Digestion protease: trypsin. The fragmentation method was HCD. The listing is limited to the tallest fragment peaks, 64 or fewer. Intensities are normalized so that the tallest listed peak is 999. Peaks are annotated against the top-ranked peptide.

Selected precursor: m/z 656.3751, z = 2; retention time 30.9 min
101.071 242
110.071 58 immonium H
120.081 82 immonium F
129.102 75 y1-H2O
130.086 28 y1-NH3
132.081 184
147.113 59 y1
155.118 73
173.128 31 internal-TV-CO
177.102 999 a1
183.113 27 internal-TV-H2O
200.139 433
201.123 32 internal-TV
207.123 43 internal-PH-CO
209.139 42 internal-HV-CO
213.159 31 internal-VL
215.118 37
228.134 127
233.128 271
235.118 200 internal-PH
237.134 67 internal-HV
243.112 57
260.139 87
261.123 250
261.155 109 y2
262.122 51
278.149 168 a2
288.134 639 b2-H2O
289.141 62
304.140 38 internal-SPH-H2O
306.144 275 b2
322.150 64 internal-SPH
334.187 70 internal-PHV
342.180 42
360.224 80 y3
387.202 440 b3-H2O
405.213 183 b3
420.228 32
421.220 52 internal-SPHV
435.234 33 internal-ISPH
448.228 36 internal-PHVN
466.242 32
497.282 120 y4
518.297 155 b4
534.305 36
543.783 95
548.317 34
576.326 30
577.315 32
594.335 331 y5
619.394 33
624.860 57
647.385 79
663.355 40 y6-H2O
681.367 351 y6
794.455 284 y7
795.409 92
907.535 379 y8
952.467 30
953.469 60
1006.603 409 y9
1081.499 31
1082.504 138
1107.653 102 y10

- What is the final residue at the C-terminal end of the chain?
  K (lysine).

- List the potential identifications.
  (+57.02)-FTVLISPHVNK
Estimated confidence: 85%

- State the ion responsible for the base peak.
  m/z 177.102, ion a1, the first residue (F), charge 1+, minus CO.

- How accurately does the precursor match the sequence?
  Calculated m/z: 656.3746; error: +0.7 ppm.

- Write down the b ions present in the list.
  b2, b3 and b4.